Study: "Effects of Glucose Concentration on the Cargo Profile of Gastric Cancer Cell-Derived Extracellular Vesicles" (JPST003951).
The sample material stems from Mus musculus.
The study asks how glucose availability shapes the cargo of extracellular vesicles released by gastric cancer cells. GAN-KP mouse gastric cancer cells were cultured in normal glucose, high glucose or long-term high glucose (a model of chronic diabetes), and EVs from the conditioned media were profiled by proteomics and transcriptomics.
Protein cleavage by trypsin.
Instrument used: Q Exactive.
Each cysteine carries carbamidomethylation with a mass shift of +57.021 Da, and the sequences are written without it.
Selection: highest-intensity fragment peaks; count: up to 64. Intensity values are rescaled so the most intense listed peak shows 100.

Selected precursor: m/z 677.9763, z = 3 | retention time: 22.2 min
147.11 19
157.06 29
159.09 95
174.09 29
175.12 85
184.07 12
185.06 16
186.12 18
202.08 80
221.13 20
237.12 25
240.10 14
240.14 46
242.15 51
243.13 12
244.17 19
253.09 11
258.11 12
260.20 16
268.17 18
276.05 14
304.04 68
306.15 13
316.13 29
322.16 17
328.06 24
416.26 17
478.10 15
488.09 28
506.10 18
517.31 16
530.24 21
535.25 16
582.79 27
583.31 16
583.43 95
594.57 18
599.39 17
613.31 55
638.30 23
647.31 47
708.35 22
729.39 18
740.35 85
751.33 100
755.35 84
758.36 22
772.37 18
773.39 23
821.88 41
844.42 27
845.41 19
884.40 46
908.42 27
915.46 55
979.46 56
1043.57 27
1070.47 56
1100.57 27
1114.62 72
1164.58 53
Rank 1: NSSTYWEGKADM[Oxidation]ETLQR (0.99)
Elemental formula: C85H130N24O32S
Precursor error: +3.3 ppm
Cleavages seen: 10 of 16
From protein: Threonine--tRNA ligase 1, cytoplasmic (Tars1, Q9D0R2)
Measured neutral mass: 2030.907 Da
Order taken from the database: N1-S2, S3-T4, G8-K9, D11-E13, L15-Q16
Fragment ions: 159.09 W immonium; 174.09 a2; 175.12 y1; 184.07 b2-H2O; 185.06 b2-NH3; 202.08 b2; 416.26 y3; 517.31 y4; 582.79 y10++; 638.30 y11-H2O++; 647.31 y11++; 708.35 y12-CH4SO++; 729.39 y6-CH4SO; 740.35 y12++; 821.88 y13++; 908.42 y7; 979.46 y8; 1100.57 y10-CH4SO; 1164.58 y10